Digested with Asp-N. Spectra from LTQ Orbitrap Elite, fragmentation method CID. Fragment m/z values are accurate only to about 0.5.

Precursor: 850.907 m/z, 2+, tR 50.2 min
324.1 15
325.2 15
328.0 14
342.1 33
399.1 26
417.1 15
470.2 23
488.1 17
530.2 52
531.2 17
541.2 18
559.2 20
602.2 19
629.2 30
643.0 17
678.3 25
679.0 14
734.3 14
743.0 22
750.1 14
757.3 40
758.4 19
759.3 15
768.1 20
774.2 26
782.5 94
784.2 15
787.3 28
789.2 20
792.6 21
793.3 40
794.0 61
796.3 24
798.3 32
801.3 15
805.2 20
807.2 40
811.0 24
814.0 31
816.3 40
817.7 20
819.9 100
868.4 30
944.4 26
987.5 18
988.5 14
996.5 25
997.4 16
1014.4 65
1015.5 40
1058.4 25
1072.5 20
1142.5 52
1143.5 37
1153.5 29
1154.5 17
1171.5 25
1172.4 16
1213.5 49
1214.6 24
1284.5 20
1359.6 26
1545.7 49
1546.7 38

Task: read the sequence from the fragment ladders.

From precursor m/z 850.907 and charge 2+, the neutral mass comes to 1699.799 Da.

The y-ion series, read from the C-terminus, with a start of 19.018 (water plus a proton):
y2 342.1: +323.1 = a gap, perhaps C(+57.02) + Y, or H + W
y4 530.2: +188.1 = a gap, perhaps G + M, or S + T
y5 629.2: +99.0 = V
y6 757.3: +128.1 = K/Q
y8 1014.4: +257.1 = a gap, perhaps A + W, or C(+57.02) + P, or E + K/Q, or R + T
y9 1142.5: +128.1 = K/Q
y10 1213.5: +71.0 = A
y11 1284.5: +71.0 = A
Remaining mass between the last y ion and MH+: 416.3 = a gap that this step does not resolve

b ladder, starting at 1.007 for a proton, read from the N-terminus:
b(n) 417.1: +416.1 = a gap that this step does not resolve
b(n) 488.1: +71.0 = A
b(n) 559.2: +71.1 = A
b(n) 816.3: +257.1 = a gap, perhaps A + W, or C(+57.02) + P, or E + K/Q, or R + T
b(n) 944.4: +128.1 = K/Q
b(n) 1072.5: +128.1 = K/Q
b(n) 1171.5: +99.0 = V
b(n) 1359.6: +188.1 = a gap, perhaps G + M, or S + T
b(n) 1545.7: +186.1 = W
Gap from the last b ion to MH+ - H2O: 137.1 = H

Joining the ladders at b 816.3 and y 1014.4: 128.9 = E

That gives {416.1}AA(K/Q)E(K/Q)(K/Q)V{188.1}WH; these steps do not settle the rest.

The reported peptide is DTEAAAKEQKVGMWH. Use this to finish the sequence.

416.1 Da is DTEA, whose residues add up to 416.154.
188.1 Da is GM, whose residues add up to 188.062.
Its calculated mass is 1699.799 Da, and the precursor gives 1699.799.

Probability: 99%
Interpreted peaks: 324.1 is y2-H2O, 328.0 is b3-H2O, 342.1 is y2, 399.1 is b4-H2O, 417.1 is b4, 470.2 is b5-H2O, 488.1 is b5, 530.2 is y4, 541.2 is b6-H2O, 559.2 is b6, 629.2 is y5, 643.0 is y11^2+, 678.3 is y12^2+, 743.0 is y13^2+, 757.3 is y6, 758.4 is y6 13C, 793.3 is y14^2+, 798.3 is b8-H2O, 816.3 is b8, 868.4 is y7-NH3, 944.4 is b9, 1014.4 is y8, 1015.5 is y8 13C, 1072.5 is b10, 1142.5 is y9, 1143.5 is y9 13C, 1153.5 is b11-H2O, 1171.5 is b11, 1172.4 is b11 13C, 1213.5 is y10, 1214.6 is y10 13C, 1284.5 is y11, 1359.6 is b13, 1545.7 is b14, 1546.7 is b14 13C